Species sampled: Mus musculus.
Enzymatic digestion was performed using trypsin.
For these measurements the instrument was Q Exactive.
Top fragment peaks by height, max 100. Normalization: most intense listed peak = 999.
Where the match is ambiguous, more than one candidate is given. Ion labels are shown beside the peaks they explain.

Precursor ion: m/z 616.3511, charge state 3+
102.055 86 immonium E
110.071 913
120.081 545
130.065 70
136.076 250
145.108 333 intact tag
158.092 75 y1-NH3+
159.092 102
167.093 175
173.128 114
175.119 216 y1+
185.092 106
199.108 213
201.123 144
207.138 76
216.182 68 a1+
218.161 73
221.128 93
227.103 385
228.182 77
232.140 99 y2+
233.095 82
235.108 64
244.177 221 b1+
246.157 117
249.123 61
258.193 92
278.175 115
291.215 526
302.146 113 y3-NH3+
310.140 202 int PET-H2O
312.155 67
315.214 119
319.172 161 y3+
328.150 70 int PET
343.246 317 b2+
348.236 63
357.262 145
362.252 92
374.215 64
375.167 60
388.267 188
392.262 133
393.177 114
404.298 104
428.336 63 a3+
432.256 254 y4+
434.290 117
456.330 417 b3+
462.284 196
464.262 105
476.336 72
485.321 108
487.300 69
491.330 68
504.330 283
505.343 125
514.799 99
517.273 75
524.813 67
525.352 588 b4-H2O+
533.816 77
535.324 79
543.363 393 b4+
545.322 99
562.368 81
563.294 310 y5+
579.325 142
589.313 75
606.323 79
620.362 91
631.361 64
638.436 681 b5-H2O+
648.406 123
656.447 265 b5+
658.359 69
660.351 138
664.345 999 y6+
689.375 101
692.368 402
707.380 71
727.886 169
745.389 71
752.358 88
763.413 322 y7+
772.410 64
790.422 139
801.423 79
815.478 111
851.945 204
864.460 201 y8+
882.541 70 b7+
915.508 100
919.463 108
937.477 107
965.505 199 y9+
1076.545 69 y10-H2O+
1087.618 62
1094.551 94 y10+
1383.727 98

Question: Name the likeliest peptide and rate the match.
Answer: (+144.10)-VVISLPETTVTMISGR, probability 0.99

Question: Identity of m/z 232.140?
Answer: m/z 232.140 is y2+: the last 2 residues (GR), charge 1+.

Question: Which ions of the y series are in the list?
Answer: y1, y2, y3, y4, y5, y6, y7, y8, y9 and y10.

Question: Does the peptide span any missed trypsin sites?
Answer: Missed sites: 0.

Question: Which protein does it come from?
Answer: Zonadhesin (Zan, O88799), residues 1340 to 1355 (shared; other genes: 1).